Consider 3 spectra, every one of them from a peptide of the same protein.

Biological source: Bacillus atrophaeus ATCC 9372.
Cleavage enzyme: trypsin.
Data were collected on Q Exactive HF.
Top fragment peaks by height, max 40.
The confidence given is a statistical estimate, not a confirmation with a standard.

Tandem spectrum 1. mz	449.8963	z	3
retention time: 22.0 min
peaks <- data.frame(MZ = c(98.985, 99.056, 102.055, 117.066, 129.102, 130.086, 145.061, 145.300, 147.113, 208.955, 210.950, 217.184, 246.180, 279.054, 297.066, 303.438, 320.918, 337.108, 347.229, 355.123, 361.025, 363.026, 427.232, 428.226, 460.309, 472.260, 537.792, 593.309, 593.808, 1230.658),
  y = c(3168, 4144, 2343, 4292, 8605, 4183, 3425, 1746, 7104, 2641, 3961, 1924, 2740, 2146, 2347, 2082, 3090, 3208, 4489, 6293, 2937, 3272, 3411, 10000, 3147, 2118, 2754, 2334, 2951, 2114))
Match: GSENKEDQITVK
ID confidence: 0.99
Explained peaks:
- immonium E, 102.055
- a2, 117.066
- y1-H2O, 129.102
- y1-NH3, 130.086
- b2, 145.061
- y1, 147.113
- y2, 246.180
- y3, 347.229
- y4, 460.309
- y8-NH3^2, 472.260
- y9^2, 537.792
- y10-H2O^2, 593.309
- y10-NH3^2, 593.808

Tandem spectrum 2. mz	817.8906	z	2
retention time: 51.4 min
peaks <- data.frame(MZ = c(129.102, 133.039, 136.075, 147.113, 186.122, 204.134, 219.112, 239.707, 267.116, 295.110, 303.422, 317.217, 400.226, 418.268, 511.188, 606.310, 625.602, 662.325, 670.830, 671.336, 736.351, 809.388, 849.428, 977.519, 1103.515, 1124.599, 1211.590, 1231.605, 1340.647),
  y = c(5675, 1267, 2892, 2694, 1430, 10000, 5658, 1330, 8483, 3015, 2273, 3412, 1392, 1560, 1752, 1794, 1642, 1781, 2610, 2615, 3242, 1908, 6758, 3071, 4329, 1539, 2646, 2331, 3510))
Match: YMESFKSNTETIGK
ID confidence: 0.99
Explained peaks:
- y1-H2O, 129.102
- immonium Y, 136.075
- y1, 147.113
- y2-H2O, 186.122
- y2, 204.134
- a2, 267.116
- b2, 295.110
- y3, 317.217
- y4, 418.268
- b4, 511.188
- y11^2, 606.310
- y12-NH3^2, 662.325
- y12^2, 670.830
- y12^2+i, 671.336
- y13^2, 736.351
- parent-NH3^2, 809.388
- y8, 849.428
- y9, 977.519
- y10, 1124.599
- y12, 1340.647

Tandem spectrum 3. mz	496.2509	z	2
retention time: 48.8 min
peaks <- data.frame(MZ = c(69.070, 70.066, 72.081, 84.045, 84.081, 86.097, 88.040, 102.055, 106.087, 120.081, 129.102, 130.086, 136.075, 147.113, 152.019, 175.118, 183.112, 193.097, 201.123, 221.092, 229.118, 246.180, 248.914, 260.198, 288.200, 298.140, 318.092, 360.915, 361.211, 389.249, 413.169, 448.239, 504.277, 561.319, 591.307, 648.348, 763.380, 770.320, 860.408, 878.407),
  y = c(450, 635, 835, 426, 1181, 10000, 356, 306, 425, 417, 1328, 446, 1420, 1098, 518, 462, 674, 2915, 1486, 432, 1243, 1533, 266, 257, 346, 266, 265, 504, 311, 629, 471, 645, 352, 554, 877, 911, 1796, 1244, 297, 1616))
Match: IDDSISDVK
ID confidence: 0.99
Explained peaks:
- immonium V, 72.081
- immonium K-NH3, 84.081
- immonium L/I, 86.097
- immonium D, 88.040
- y1-H2O, 129.102
- y1-NH3, 130.086
- y1, 147.113
- a2, 201.123
- b2, 229.118
- y2, 246.180
- int DDS, 318.092
- y3, 361.211
- b4-H2O, 413.169
- y4, 448.239
- y5, 561.319
- y6, 648.348
- y7, 763.380
- y8, 878.407

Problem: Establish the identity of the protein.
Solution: Iron-siderophore ABC transporter (Binding lipoprotein) (BATR1942_20615, A0ABM5M4E2).

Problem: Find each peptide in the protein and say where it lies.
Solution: GSENKEDQITVK (29-40), YMESFKSNTETIGK (148-161), IDDSISDVK (176-184).

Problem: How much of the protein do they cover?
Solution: 35 of the 317 residues, or 11%.